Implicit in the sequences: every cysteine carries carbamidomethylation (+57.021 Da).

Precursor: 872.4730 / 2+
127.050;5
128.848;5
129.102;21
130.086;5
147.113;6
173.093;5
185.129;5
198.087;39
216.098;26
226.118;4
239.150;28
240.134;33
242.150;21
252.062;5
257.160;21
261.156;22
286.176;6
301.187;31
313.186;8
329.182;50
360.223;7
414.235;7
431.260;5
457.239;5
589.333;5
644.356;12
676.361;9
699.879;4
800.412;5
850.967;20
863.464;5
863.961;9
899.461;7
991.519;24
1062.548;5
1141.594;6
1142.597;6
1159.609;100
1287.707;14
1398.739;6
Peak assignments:
m/z 129.10: y1-H2O
m/z 130.09: y1-NH3
m/z 147.11: y1
m/z 173.09: int. TA
m/z 185.13: int. AI
m/z 198.09: b2-H2O
m/z 216.10: b2
m/z 240.13: int. APA
m/z 242.15: int. IQ
m/z 257.16: int. QK
m/z 261.16: y2
m/z 301.19: a3
m/z 313.19: int. AIQ
m/z 329.18: b3
m/z 360.22: y3
m/z 414.24: y4-NH3
m/z 431.26: y4
m/z 457.24: b4
m/z 589.33: y6
m/z 644.36: y13²⁺
m/z 676.36: y7
m/z 863.46: parent-H2O²⁺
m/z 863.96: parent-NH3²⁺
m/z 991.52: y10
m/z 1062.55: y11
m/z 1141.59: y12-H2O
m/z 1142.60: y12-H2O+i
m/z 1159.61: y12
m/z 1287.71: y13
m/z 1398.74: y14-NH3
ID: (carb)-TAIQKPAPAFSGTAVNK
Probability correct: 90%
Could also be: -
Modifications: carbamylation on the N-terminus
Formula: C77H126N22O24
Mass error: -0.0 ppm
Matched intensity: 85%
Backbone bonds with an ion: 12 of 16
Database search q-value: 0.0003
Organism: Nematostella vectensis
Order taken from the database: T1-A2, P8-F10, G12-T13

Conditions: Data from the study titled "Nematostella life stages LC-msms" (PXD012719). Sample species: Nematostella vectensis. Protease for the digest: trypsin. MS/MS on Q Exactive, fragmentation by HCD.